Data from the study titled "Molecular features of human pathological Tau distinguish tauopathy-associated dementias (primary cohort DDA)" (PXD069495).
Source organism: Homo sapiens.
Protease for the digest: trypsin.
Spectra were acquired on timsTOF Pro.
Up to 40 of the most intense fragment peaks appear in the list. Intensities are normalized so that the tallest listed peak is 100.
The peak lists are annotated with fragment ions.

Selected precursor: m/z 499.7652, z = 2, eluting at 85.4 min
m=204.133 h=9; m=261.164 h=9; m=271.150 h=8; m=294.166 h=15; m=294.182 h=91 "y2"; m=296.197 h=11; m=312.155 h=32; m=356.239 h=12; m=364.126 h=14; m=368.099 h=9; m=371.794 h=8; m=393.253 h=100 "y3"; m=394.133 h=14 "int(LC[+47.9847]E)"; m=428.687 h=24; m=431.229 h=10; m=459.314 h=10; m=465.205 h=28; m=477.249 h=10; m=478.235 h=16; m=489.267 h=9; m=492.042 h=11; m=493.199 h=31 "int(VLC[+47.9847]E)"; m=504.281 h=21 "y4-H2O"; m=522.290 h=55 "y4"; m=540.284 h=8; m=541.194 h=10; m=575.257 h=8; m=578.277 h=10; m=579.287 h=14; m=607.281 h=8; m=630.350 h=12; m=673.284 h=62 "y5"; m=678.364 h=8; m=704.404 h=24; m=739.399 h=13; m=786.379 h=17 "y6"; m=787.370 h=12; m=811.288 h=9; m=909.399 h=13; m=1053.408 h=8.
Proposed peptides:
* LVLC[+47.9847]EVFK, 90%
Modified residues: trioxidation on C4 | Molecular formula: C45H75N9O14S | Monoisotopic mass: 997.5154 Da | Error: +0.4 ppm | Bonds covered: 5 of 7 | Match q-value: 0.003 | Residues whose order the peaks leave open: L1-V2, F7-K8